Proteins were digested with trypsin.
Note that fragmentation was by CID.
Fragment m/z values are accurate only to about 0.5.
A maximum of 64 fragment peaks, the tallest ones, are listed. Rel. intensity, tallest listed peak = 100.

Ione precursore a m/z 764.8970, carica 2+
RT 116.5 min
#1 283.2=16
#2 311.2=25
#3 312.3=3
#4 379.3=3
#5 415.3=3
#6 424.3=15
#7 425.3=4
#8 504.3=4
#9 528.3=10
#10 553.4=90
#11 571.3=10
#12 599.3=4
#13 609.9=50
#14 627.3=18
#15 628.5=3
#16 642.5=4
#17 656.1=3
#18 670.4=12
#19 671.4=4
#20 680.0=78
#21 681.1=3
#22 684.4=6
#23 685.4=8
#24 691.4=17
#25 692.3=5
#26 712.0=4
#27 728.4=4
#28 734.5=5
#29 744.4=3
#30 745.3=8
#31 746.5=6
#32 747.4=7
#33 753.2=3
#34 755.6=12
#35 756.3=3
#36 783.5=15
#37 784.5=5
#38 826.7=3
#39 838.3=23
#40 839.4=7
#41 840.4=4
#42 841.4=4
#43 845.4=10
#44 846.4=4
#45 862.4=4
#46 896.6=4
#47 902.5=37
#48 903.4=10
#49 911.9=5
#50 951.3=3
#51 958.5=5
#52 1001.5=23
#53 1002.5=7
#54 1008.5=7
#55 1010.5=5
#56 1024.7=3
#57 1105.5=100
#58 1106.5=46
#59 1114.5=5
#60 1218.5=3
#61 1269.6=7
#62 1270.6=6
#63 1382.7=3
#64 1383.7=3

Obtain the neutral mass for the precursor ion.
Multiplying (m/z − 1.00728) by 2 gives a neutral mass of 1527.779 Da.

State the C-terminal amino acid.
Lysine (K).

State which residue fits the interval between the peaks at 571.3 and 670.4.
The peaks are 99.1 apart, matching valine (V) with residue mass 99.1.

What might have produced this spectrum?
FYLPGLAPVTYC[Carbamidomethyl]K
Certainty: 99%

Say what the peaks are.
283.2 is a(2); 311.2 is b(2); 424.3 is b(3); 425.3 is b(3) isotope; 553.4 is y(10)^2+; 571.3 is y(4); 609.9 is y(11)^2+; 670.4 is y(5); 671.4 is y(5) isotope; 691.4 is b(6); 692.3 is b(6) isotope; 734.5 is a(7); 744.4 is b(7)-H2O; 755.6 is precursor-H2O^2+; 838.3 is y(7); 839.4 is y(7) isotope; 841.4 is b(8)-H2O; 958.5 is b(9); 1008.5 is y(9); 1105.5 is y(10); 1106.5 is y(10) isotope; 1382.7 is b(12); 1383.7 is b(12) isotope

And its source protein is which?
Transmembrane 9 superfamily member (CGI_10008014, K1P7L5), residues 18 to 30.

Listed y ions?
y4, y5, y7, y9, y10 and y11.

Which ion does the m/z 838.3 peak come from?
m/z 838.3 is assigned as y(7), that is, the last 7 residues (APVTYCK), charge 1+.

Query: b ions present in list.
b2, b3, b6, b9 and b12.